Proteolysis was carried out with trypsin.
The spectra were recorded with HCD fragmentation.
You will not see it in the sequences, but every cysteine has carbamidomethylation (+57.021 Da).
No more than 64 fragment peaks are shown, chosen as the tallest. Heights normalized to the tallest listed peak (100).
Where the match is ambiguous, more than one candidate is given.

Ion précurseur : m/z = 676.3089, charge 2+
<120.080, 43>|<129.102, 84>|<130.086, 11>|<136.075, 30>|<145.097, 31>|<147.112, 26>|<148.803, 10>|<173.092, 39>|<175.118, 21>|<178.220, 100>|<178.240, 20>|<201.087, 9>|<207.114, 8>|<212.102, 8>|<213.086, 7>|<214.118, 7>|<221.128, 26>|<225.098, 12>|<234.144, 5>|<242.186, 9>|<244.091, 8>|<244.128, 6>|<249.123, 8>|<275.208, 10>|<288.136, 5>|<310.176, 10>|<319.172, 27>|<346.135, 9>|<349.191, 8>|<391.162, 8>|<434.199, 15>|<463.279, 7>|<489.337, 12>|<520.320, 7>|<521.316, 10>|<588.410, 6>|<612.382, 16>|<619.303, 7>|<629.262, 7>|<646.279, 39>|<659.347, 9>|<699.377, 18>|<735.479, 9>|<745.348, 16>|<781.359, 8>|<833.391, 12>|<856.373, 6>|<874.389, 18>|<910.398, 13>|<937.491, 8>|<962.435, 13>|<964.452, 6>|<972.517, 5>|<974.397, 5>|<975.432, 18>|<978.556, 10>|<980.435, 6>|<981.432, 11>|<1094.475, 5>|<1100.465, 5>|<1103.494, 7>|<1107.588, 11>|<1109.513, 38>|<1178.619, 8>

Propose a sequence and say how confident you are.
TFQTEVPDDGSR 0.99

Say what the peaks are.
imm F = 120.080; y1 = 175.118; a2 = 221.128; b2 = 249.123; y3 = 319.172; y4 = 434.199; y6 = 646.279; y7 = 745.348; y8-H2O = 856.373; y8 = 874.389; y9 = 975.432; y10 = 1103.494

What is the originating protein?
SFR19-like C-terminal domain-containing protein (AN1_LOCUS14176, A0A654FHZ1), residues 2 to 13; number of other genes with the same peptide: 1.